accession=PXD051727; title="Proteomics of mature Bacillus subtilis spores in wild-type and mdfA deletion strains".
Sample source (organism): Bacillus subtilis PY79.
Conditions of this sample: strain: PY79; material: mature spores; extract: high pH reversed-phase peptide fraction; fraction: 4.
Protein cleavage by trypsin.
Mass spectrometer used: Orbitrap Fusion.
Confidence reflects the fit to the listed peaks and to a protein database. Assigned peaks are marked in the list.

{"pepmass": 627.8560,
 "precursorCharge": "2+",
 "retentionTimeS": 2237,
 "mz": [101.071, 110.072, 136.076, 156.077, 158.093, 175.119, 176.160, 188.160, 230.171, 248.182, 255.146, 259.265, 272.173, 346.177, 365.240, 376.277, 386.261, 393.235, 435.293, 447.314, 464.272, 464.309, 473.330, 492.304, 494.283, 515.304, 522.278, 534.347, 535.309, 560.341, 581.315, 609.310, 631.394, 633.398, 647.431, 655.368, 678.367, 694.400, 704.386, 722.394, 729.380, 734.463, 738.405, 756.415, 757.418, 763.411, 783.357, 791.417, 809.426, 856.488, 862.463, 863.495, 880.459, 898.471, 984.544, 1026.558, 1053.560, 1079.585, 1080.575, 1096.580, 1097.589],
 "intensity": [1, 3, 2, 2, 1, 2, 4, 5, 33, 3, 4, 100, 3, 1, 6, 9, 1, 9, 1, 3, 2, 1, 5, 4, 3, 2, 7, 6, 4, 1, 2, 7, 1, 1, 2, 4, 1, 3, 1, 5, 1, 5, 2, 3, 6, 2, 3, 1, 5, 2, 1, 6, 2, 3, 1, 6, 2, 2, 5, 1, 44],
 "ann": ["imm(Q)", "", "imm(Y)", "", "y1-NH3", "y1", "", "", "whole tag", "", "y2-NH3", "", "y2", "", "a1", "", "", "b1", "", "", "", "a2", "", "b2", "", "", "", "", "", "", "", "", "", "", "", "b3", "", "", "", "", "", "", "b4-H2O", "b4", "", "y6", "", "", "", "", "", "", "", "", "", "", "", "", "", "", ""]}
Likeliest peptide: [TMT6plex]-YVYTVQPR - 75%
Observed mass: 1253.697 Da